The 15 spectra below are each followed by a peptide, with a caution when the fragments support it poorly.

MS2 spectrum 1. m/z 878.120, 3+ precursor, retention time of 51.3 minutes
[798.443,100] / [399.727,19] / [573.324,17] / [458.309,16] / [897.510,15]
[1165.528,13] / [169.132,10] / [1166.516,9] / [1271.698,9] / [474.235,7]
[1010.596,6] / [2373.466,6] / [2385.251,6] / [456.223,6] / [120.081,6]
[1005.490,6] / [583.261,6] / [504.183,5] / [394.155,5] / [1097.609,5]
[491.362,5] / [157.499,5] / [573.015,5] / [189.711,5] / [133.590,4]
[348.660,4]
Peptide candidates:
1. FGTVSVASQQC[+57.0215]PVSSSLVPQN[+0.9840]GILR - fairly confident
Fragment matches:
* 120.081 = immonium F
* 399.727 = y7++
* 458.309 = y4+
* 474.235 = b5-H2O+
* 504.183 = internal SQQC[+57.0215]
* 573.324 = y5+
* 798.443 = y7+
* 897.510 = y8+
* 1005.490 = b10+
* 1010.596 = y9+
* 1165.528 = b11+
* 1271.698 = y12+

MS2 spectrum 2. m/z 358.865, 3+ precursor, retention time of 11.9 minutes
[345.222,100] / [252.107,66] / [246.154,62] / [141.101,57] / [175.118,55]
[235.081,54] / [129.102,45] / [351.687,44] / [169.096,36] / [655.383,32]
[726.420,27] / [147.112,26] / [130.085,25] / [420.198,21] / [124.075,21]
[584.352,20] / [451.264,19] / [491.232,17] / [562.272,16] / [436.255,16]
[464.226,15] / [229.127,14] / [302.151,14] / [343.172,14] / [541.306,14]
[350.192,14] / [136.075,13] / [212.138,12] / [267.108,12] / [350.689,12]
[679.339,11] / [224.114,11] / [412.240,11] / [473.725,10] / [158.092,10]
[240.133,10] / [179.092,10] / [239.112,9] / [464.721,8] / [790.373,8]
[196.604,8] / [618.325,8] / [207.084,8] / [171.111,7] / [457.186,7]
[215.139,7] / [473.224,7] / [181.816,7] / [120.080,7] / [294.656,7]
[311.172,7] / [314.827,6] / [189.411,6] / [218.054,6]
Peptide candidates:
1. NHPAAAS[-18.0106]VVAR - fairly confident
Fragment matches:
* 141.101 = internal PA-CO
* 158.092 = y1-NH3+
* 169.096 = internal PA
* 171.111 = internal VA
* 175.118 = y1+
* 224.114 = a2+
* 229.127 = y2-NH3+
* 235.081 = b2-NH3+
* 240.133 = internal PAA
* 246.154 = y2+
* 252.107 = b2+
* 345.222 = y3+
* 412.240 = y9++
* 420.198 = b4+
* 473.224 = b5-H2O+
* 491.232 = b5+
* 562.272 = b6+
* 584.352 = y6+
* 655.383 = y7+
* 726.420 = y8+

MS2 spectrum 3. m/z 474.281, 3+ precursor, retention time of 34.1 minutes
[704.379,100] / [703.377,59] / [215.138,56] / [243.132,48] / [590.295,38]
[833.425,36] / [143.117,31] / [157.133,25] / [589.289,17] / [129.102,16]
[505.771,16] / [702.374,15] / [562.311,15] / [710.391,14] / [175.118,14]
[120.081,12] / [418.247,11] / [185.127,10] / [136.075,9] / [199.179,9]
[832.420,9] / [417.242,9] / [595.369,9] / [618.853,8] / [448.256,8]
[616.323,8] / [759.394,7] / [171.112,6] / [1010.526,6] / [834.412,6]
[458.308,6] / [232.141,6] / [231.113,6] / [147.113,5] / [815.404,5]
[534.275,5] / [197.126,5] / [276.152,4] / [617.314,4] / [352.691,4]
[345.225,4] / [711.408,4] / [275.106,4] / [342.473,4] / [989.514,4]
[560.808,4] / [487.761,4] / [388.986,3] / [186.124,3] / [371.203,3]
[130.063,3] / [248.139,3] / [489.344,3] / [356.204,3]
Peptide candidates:
1. AIIIDGKN[+0.9840]HLLGR - confident
Fragment matches:
* 157.133 = a2+
* 175.118 = y1+
* 185.127 = b2+
* 232.141 = y2+
* 345.225 = y3+
* 448.256 = y8++
* 458.308 = y4+
* 505.771 = y9++
* 562.311 = y10++
* 595.369 = y5+
* 618.853 = y11++
* 710.391 = y6+
* 1010.526 = y9+

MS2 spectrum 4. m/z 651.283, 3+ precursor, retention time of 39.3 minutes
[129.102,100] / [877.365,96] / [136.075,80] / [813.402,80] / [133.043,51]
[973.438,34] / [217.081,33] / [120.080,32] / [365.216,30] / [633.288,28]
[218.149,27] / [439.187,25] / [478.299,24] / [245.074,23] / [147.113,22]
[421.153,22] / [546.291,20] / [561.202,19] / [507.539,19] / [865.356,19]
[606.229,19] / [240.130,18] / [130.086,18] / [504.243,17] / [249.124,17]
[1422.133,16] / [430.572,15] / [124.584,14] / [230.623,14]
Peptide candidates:
1. DEKPYC[+57.0215]ANC[+57.0215]YGDLFAK picked at isotope +1 - confident
Fragment matches:
* 120.080 = immonium F
* 129.102 = y1-H2O+
* 130.086 = y1-NH3+
* 133.043 = immonium C(cam)
* 136.075 = immonium Y
* 147.113 = y1+
* 217.081 = a2+
* 218.149 = y2+
* 245.074 = b2+
* 365.216 = y3+
* 421.153 = internal PYC[+57.0215]
* 478.299 = y4+
* 561.202 = b9-NH3++
* 606.229 = internal PYC[+57.0215]AN
* 633.288 = b5+
* 813.402 = y7+
* 973.438 = y8+

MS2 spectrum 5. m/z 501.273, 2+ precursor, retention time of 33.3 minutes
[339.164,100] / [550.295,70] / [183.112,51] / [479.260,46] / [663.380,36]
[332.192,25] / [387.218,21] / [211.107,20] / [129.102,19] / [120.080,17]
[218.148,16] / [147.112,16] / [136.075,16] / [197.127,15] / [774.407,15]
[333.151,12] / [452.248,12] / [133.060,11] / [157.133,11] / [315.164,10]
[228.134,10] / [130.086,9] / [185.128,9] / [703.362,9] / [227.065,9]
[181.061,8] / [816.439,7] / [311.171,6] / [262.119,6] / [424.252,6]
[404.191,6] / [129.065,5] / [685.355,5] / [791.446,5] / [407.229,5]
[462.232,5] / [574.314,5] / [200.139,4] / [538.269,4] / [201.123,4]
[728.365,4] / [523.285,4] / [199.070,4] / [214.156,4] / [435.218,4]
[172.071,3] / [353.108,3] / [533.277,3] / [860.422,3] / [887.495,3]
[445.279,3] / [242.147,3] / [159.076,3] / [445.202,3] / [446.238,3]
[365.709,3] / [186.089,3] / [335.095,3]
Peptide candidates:
1. [-18.0106]-EVQLAFNAK - leaning
Fragment matches:
* 120.080 = immonium F
* 129.102 = y1-H2O+
* 130.086 = y1-NH3+
* 147.112 = y1+
* 157.133 = internal LA-CO
* 183.112 = a2+
* 185.128 = internal LA
* 200.139 = y2-H2O+
* 201.123 = y2-NH3+
* 211.107 = b2+
* 214.156 = internal QL-CO
* 218.148 = y2+
* 228.134 = internal VQ
* 242.147 = internal QL
* 262.119 = internal FN
* 311.171 = a3+
* 315.164 = y3-NH3+
* 332.192 = y3+
* 333.151 = internal AFN
* 339.164 = b3+
* 404.191 = internal AFNA
* 424.252 = a4+
* 435.218 = b4-NH3+
* 446.238 = internal LAFN
* 452.248 = b4+
* 462.232 = y4-NH3+
* 479.260 = y4+
* 523.285 = b5+
* 550.295 = y5+
* 663.380 = y6+
* 774.407 = y7-NH3+

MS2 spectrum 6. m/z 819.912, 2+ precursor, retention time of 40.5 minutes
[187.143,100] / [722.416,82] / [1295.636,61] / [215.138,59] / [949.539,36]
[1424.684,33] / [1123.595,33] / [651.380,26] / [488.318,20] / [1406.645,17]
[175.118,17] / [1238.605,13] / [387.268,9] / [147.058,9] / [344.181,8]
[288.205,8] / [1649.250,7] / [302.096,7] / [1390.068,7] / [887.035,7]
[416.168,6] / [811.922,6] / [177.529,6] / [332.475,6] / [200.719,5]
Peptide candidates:
1. TLEGDC[+71.0371]QVAYTVIR - fairly confident
Fragment matches:
* 175.118 = y1+
* 187.143 = a2+
* 215.138 = b2+
* 288.205 = y2+
* 302.096 = internal EGD
* 344.181 = b3+
* 387.268 = y3+
* 488.318 = y4+
* 651.380 = y5+
* 722.416 = y6+
* 949.539 = y8+
* 1123.595 = y9+
* 1238.605 = y10+
* 1295.636 = y11+
* 1424.684 = y12+

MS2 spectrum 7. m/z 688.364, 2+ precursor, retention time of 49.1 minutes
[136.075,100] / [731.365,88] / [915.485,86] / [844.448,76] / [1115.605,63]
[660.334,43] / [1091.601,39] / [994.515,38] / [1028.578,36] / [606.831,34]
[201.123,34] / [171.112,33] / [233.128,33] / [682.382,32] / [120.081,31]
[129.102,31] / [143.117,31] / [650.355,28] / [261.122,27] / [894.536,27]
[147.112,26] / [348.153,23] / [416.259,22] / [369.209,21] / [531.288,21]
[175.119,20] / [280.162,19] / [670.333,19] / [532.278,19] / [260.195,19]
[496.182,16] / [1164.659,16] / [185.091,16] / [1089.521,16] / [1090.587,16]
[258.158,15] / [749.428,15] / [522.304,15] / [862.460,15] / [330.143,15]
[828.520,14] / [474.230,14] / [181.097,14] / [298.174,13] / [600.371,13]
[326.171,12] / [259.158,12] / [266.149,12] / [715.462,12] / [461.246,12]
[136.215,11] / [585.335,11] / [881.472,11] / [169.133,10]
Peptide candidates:
1. YPSLAIAED[+57.0215]IAR - tentative
Fragment matches:
* 136.075 = immonium Y
* 175.119 = y1+
* 185.091 = internal PS
* 201.123 = internal SL
* 233.128 = a2+
* 261.122 = b2+
* 298.174 = internal PSL
* 330.143 = b3-H2O+
* 348.153 = b3+
* 461.246 = b4+
* 531.288 = y4+
* 532.278 = b5+
* 606.831 = y11++
* 660.334 = y5+
* 731.365 = y6+
* 844.448 = y7+
* 915.485 = y8+
* 1028.578 = y9+
* 1115.605 = y10+

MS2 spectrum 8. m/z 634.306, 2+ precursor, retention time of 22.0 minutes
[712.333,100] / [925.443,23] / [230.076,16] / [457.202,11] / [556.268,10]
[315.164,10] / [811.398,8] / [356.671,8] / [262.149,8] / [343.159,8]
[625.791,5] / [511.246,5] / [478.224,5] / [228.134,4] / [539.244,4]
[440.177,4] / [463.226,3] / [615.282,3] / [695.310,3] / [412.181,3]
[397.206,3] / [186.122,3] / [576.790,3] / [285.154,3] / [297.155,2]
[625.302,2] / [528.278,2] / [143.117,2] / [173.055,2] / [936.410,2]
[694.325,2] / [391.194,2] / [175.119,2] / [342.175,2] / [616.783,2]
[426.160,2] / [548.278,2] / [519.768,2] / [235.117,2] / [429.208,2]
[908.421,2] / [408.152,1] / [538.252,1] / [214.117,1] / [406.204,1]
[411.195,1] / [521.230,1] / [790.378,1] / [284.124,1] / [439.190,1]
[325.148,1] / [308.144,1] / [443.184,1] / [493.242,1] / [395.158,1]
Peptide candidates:
1. DGGINVPHSESR - confident
Fragment matches:
* 173.055 = b2+
* 175.119 = y1+
* 186.122 = internal NV-CO
* 214.117 = internal NV
* 228.134 = internal IN
* 230.076 = b3+
* 235.117 = internal PH
* 262.149 = y2+
* 285.154 = internal GIN
* 315.164 = a4+
* 325.148 = b4-H2O+
* 342.175 = internal GGIN
* 343.159 = b4+
* 356.671 = y6++
* 391.194 = y3+
* 406.204 = y7++
* 429.208 = a5+
* 439.190 = b5-H2O+
* 440.177 = b5-NH3+
* 457.202 = b5+
* 463.226 = y8++
* 478.224 = y4+
* 519.768 = y9++
* 528.278 = a6+
* 539.244 = b6-NH3+
* 548.278 = y10++
* 556.268 = b6+
* 576.790 = y11++
* 615.282 = y5+
* 625.302 = p-H2O++
* 625.791 = p-NH3++
* 694.325 = y6-H2O+
* 695.310 = y6-NH3+
* 712.333 = y6+
* 790.378 = b8+
* 811.398 = y7+
* 908.421 = y8-NH3+
* 925.443 = y8+

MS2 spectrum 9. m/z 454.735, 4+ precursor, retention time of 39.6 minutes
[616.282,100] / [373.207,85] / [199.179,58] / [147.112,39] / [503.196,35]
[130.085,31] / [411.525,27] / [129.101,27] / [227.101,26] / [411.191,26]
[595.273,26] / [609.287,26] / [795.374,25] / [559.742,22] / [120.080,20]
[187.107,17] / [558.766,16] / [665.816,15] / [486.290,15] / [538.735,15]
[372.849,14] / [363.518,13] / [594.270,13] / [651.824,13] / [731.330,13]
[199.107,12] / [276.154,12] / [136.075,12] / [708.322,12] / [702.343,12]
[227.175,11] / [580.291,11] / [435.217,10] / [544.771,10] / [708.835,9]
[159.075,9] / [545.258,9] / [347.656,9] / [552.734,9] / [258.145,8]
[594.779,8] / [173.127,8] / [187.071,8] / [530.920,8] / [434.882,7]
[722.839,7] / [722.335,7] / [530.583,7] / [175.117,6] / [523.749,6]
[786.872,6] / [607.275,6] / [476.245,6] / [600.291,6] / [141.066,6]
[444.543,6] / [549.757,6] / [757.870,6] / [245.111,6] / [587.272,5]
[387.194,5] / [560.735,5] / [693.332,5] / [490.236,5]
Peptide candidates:
1. IIGESVTVAAHDVIPEK with a calcium ion in place of two protons (+37.947 Da); the site is not settled - fairly confident
Fragment matches:
* 129.101 = y1-H2O+
* 130.085 = y1-NH3+
* 147.112 = y1+
* 159.075 = internal GE-CO
* 187.071 = internal GE
* 187.107 = y3++
* 199.107 = internal PE-CO
* 199.179 = a2+
* 227.101 = internal PE
* 227.175 = b2+
* 258.145 = y2-H2O+
* 276.154 = y2+
* 372.849 = y10+++
* 373.207 = y3+
* 486.290 = y4+
* 530.583 = y15+++
* 530.920 = y15+++ 13C
* 558.766 = y10++
* 600.291 = y11-H2O++
* 607.275 = b12-H2O++
* 609.287 = y11++
* 616.282 = b12++
* 665.816 = b13++
* 693.332 = y13-H2O++
* 702.343 = y13++
* 795.374 = y15++

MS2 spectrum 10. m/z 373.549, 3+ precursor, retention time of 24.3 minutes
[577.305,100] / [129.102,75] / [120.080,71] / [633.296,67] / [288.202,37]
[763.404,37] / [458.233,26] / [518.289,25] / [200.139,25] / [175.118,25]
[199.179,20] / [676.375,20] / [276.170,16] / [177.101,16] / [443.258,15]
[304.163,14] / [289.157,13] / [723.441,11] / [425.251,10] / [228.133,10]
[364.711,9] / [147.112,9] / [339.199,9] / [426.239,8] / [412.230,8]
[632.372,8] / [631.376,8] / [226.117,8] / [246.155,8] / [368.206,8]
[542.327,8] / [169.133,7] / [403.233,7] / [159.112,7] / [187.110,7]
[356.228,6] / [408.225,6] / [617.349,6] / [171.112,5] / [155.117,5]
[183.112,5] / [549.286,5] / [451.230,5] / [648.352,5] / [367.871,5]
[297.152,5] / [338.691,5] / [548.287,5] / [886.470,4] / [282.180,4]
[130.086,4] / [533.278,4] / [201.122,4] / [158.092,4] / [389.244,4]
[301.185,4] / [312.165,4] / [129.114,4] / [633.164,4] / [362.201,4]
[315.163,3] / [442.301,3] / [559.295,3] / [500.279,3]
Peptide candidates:
1. KNLSVFTT[-18.0106]AR - leaning
2. KNLSVFT[-18.0106]TAR - doubtful
These differ only in where the modification sits.
Fragment matches (top candidate):
* 120.080 = immonium F
* 129.114 = immonium R
* 158.092 = y1-NH3+
* 175.118 = y1+
* 183.112 = internal LS-H2O
* 200.139 = internal NL-CO
* 201.122 = internal LS
* 226.117 = b2-NH3+
* 228.133 = internal NL
* 246.155 = y2+
* 289.157 = y5++
* 297.152 = internal NLS-H2O
* 312.165 = y3-NH3+
* 315.163 = internal NLS
* 338.691 = y6++
* 339.199 = b3-NH3+
* 356.228 = b3+
* 367.871 = p-NH3+++
* 412.230 = y4-H2O+
* 425.251 = b4-H2O+
* 443.258 = b4+
* 542.327 = b5+
* 559.295 = y5-H2O+
* 577.305 = y5+
* 676.375 = y6+
* 763.404 = y7+

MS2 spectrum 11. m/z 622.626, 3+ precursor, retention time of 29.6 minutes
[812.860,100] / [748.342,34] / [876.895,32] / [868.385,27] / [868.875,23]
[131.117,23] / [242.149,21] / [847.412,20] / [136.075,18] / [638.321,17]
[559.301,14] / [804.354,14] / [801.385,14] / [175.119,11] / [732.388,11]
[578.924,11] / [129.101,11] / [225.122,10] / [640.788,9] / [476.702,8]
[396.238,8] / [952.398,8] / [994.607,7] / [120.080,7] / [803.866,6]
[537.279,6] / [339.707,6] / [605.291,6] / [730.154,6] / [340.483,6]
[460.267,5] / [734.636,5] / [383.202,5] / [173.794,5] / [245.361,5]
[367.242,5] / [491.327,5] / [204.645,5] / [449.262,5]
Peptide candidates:
1. LQESQSEQIYTQAYR and a sodium ion in place of a proton (+21.982 Da), position not fixed by the fragments - fairly confident
Fragment matches:
* 136.075 = immonium Y
* 175.119 = y1+
* 225.122 = b2-NH3+
* 242.149 = b2+
* 537.279 = y4+
* 638.321 = y5+
* 640.788 = y10++
* 748.342 = y12++
* 801.385 = y6+
* 803.866 = y13-H2O++
* 804.354 = y13-NH3++
* 812.860 = y13++
* 868.385 = y14-NH3++
* 876.895 = y14++
* 952.398 = b8+

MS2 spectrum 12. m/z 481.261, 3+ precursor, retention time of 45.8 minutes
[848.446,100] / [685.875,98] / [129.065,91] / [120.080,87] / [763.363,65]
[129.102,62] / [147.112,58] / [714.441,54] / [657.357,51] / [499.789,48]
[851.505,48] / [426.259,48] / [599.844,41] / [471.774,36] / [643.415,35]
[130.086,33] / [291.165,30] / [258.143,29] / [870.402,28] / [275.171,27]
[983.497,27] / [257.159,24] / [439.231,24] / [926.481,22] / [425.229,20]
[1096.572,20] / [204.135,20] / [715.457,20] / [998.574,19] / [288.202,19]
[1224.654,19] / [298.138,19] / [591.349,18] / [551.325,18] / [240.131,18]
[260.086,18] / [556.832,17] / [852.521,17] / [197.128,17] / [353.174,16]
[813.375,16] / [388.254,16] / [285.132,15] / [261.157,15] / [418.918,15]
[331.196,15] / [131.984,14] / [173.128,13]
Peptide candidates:
1. AGN[+0.9840]SLFHAAALLQK - fairly confident
Fragment matches:
* 120.080 = immonium F
* 129.065 = b2+
* 129.102 = y1-H2O+
* 130.086 = y1-NH3+
* 147.112 = y1+
* 257.159 = y2-H2O+
* 258.143 = y2-NH3+
* 260.086 = internal GN[+0.9840]S
* 261.157 = internal LF
* 275.171 = y2+
* 285.132 = internal FH
* 388.254 = y3+
* 426.259 = y8++
* 499.789 = y9++
* 591.349 = y11-NH3++
* 599.844 = y11++
* 643.415 = y6+
* 657.357 = y12++
* 685.875 = y13++
* 714.441 = y7+
* 851.505 = y8+
* 870.402 = b9+
* 998.574 = y9+

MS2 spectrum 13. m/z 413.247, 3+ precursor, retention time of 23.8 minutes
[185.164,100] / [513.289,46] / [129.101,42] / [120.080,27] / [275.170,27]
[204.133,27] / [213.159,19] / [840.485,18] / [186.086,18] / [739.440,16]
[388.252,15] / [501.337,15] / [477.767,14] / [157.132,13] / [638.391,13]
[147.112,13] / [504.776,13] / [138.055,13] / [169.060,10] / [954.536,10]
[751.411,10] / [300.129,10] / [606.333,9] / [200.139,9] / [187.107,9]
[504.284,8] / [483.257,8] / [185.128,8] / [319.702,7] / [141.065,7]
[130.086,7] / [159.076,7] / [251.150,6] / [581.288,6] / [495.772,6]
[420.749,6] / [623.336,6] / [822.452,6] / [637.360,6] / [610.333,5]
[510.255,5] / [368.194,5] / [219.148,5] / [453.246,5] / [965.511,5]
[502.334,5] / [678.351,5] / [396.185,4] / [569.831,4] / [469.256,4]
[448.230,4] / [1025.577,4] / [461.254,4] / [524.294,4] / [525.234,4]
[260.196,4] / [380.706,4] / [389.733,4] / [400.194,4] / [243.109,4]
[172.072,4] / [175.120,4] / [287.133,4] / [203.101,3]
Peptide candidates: unknown

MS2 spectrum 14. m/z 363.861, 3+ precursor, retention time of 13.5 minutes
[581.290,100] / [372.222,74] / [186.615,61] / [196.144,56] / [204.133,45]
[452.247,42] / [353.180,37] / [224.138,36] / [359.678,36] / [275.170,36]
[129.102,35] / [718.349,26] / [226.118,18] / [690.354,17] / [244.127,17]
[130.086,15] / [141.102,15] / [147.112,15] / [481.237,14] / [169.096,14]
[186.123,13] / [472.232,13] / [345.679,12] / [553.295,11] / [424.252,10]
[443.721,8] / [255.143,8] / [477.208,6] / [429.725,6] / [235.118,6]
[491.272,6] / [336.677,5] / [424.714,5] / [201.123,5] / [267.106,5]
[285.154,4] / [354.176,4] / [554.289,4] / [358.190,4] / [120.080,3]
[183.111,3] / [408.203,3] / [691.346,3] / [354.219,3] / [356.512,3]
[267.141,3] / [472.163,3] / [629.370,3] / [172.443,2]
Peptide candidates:
1. QLEVE[-18.0106]HPAGK - tentative
2. QLE[-18.0106]VEHPAGK - doubtful
These differ only in where the modification sits.
Fragment matches (top candidate):
* 129.102 = y1-H2O+
* 130.086 = y1-NH3+
* 141.102 = internal PA-CO
* 147.112 = y1+
* 169.096 = internal PA
* 186.123 = y2-H2O+
* 186.615 = y4++
* 204.133 = y2+
* 224.138 = b2-H2O+
* 226.118 = internal PAG
* 235.118 = internal HP
* 255.143 = y5++
* 275.170 = y3+
* 353.180 = b3-H2O+
* 359.678 = b6++
* 372.222 = y4+
* 408.203 = b7++
* 424.714 = y8++
* 443.721 = b8++
* 452.247 = b4-H2O+
* 472.232 = b9++
* 477.208 = internal EVE[-18.0106]H
* 553.295 = a5+
* 581.290 = b5+
* 690.354 = a6+
* 718.349 = b6+

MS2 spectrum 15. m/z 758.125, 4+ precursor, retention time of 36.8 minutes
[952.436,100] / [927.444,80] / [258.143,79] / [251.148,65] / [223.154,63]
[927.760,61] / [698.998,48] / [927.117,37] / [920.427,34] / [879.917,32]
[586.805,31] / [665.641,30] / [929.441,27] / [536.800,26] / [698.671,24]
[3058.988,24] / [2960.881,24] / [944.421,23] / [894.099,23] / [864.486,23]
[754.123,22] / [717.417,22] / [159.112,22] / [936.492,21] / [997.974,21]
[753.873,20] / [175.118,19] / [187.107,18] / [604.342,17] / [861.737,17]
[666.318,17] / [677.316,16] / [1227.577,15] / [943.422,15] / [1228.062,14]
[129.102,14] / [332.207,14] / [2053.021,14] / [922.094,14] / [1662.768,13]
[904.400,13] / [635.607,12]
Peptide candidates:
1. HIVVKDEDVHVYKDC[+47.9847]EHAFINTLTR - leaning
Fragment matches:
* 175.118 = y1+
* 223.154 = a2+
* 251.148 = b2+
* 332.207 = b3-H2O+
* 536.800 = y9++
* 586.805 = b10++
* 604.342 = y5+
* 665.641 = y16+++
* 698.671 = y17+++
* 698.998 = b17+++
* 717.417 = y6+
* 753.873 = p-NH3++++
* 754.123 = p-NH3++++ 13C
* 864.486 = y7+
* 879.917 = y14++
* 894.099 = y22+++
* 920.427 = y15-H2O++
* 927.117 = y23+++
* 927.444 = y23+++ 13C
* 929.441 = y15++
* 936.492 = b8+
* 997.974 = y16++

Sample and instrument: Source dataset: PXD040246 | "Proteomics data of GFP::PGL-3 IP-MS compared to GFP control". The sample analysed here came from Caenorhabditis elegans. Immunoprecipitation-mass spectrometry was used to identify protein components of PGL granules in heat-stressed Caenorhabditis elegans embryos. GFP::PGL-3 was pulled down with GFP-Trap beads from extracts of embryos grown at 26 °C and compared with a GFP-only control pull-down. Sample conditions: material: embryos; treatment: heat stress (26 °C); extract: GFP-Trap immunoprecipitation. Digest: trypsin. Data were collected with HCD fragmentation on Orbitrap Exploris 480.